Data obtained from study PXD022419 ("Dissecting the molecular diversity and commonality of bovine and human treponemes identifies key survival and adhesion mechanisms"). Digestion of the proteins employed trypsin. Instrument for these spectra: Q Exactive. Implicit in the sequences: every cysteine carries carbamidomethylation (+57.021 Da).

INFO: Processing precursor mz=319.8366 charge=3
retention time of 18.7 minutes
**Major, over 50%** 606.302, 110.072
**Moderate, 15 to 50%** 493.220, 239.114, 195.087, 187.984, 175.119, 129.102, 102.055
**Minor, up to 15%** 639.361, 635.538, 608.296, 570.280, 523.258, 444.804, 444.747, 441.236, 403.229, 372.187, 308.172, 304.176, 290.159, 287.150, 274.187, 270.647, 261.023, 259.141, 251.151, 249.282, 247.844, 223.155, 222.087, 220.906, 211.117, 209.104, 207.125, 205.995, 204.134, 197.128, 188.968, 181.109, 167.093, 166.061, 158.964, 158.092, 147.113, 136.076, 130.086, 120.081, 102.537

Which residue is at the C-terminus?
Arginine [R].

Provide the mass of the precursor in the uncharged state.
A neutral mass of 956.488 Da follows from (m/z − 1.00728) × 3.

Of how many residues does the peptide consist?
Residue count: 8.

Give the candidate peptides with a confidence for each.
LTHIGCTR
Confidence in the match: very high

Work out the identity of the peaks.
- imm. H, 110.072
- y1-17, 158.092
- y1, 175.119
- b2-18, 197.128
- internal TH-28, 211.117
- internal HI-28, 223.155
- internal TH, 239.114
- internal HI, 251.151
- y2-17, 259.141
- internal HIG, 308.172
- y6^2, 372.187
- y4, 493.220
- y5, 606.302

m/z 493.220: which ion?
m/z 493.220 is identified as y4, representing the last 4 residues (GCTR), charge 1+.

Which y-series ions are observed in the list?
y1, y4, y5 and y6.

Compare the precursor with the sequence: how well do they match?
Error +1.9 ppm vs. calculated m/z 319.8360.

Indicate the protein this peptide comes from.
Glutamine-dependent NAD(+) synthetase (nadE, A0A0B7GZR1, Treponema phagedenis), residues 336 to 343.